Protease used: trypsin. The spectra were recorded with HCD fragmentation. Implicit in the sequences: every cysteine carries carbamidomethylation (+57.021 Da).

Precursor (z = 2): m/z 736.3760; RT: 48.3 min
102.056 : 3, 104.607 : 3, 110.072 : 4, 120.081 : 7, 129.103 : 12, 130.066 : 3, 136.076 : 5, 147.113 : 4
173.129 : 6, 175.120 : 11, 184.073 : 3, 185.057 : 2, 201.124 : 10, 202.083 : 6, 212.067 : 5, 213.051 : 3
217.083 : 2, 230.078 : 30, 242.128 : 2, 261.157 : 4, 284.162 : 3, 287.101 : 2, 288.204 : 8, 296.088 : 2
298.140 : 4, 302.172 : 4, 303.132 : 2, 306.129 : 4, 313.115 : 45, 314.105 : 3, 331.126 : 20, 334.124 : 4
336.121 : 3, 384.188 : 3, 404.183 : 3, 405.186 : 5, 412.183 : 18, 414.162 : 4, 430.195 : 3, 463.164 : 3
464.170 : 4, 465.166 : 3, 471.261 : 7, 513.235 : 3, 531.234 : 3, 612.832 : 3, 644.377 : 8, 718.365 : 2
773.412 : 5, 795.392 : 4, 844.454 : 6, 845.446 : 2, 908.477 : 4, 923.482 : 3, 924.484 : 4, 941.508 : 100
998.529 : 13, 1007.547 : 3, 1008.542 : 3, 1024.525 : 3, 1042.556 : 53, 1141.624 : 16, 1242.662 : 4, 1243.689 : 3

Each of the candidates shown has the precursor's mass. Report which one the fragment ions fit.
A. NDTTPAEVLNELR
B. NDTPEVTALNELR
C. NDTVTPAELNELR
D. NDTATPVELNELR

Answer: C
Series b and y, matched ions: 7 for A, 7 for B, 13 for C and 8 for D.

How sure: almost certain
Assignments:
102.056: imm(E)
173.129: internal TV-CO
175.120: y1+
201.124: internal TV
202.083: a2+
212.067: b2-H2O+
213.051: b2-NH3+
217.083: internal DT
230.078: b2+
284.162: internal TVT-H2O
288.204: y2+
298.140: internal PAE
302.172: internal TVT
303.132: a3+
313.115: b3-H2O+
331.126: b3+
412.183: b4-H2O+
430.195: b4+
471.261: y8++
513.235: b5-H2O+
612.832: y11-H2O++
644.377: y5+
773.412: y6+
844.454: y7+
924.484: y8-NH3+
941.508: y8+
1042.556: y9+
1141.624: y10+
1242.662: y11+